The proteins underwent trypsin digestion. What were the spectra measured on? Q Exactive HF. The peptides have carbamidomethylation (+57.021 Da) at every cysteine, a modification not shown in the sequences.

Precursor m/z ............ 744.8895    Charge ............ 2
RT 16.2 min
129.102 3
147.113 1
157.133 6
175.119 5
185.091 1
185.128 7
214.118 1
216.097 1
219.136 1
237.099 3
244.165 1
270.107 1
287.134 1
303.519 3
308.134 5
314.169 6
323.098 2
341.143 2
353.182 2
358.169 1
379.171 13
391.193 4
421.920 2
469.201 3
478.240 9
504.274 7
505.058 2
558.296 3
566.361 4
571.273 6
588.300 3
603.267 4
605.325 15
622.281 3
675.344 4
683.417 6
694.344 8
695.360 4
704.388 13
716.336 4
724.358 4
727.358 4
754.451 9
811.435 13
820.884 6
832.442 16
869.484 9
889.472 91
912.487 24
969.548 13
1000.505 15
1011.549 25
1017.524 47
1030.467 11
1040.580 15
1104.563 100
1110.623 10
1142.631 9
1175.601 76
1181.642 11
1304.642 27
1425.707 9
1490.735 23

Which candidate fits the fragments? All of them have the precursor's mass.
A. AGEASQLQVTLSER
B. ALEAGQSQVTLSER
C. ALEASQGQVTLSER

ALEASQGQVTLSER, choice C.

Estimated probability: 0.99
Marked peaks:
a_2 157.133
y_1 175.119
b_2 185.128
int. SQ 216.097
y_2-NH3 287.134
b_3 314.169
y_3 391.193
y_4 504.274
y_11++ 588.300
y_5 605.325
y_6 704.388
y_7 832.442
y_8 889.472
y_9-NH3 1000.505
y_9 1017.524
y_10 1104.563
y_11 1175.601
y_12 1304.642